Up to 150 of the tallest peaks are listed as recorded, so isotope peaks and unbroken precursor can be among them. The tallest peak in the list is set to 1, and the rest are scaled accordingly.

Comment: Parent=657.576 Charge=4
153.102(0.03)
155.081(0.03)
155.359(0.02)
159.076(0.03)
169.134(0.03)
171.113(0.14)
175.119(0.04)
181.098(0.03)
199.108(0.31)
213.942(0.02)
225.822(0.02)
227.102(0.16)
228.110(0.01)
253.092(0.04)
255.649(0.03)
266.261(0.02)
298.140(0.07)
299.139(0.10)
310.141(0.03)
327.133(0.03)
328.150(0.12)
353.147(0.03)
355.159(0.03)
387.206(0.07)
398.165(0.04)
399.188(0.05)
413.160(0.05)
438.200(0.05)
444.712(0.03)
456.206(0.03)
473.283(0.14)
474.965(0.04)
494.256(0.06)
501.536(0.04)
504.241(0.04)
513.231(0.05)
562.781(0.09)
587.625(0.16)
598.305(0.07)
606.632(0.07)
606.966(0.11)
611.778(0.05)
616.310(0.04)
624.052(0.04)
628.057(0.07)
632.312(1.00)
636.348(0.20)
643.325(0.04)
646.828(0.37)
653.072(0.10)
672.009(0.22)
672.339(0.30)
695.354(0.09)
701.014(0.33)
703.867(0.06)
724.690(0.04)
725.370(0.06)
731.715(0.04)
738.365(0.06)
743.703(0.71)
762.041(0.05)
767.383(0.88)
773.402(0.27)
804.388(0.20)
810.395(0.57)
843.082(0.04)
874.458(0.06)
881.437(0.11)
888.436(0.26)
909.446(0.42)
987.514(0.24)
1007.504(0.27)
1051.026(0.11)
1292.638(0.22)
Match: TPEAGASPVGHW(+31.99)IPAHVDHYGLGAR
Probability correct: 0.85
PTMs: dioxidation on W12
Formula: C117H171N35O35
Calculated mass: 2626.2677 Da
Intensity explained: 85%
Bond coverage: 19 of 24
Residues the ladder does not order: P8-V9, H11-W12, G21-A24
Matched peaks:
- internal-AS, 159.076
- a2, 171.113
- y1, 175.119
- b2-H2O, 181.098
- b2, 199.108
- internal-PE, 227.102
- internal-DH, 253.092
- internal-PEA, 298.140
- b3-H2O, 310.141
- b3, 328.150
- internal-PEAG, 355.159
- y7++, 387.206
- b4, 399.188
- b5-H2O, 438.200
- y8++, 444.712
- b5, 456.206
- y5, 473.283
- y9++, 494.256
- internal-PEAGAS, 513.231
- y10++, 562.781
- y15+++, 587.625
- y11++, 598.305
- y16+++, 606.632
- y16+++ M+1, 606.966
- b12++, 611.778
- y24++++, 632.312
- y6, 636.348
- y12++, 646.828
- p-H2O++++, 653.072
- y18+++, 672.009
- y18+++ M+1, 672.339
- y19+++, 701.014
- y20+++, 724.690
- y21+++, 743.703
- y22+++, 767.383
- y7, 773.402
- b9, 810.395
- y8, 888.436
- y16++, 909.446
- y9, 987.514
- y18++, 1007.504
- y19++, 1051.026
- y12, 1292.638

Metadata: The sample was prepared from Arabidopsis thaliana. Digestion of the proteins employed trypsin.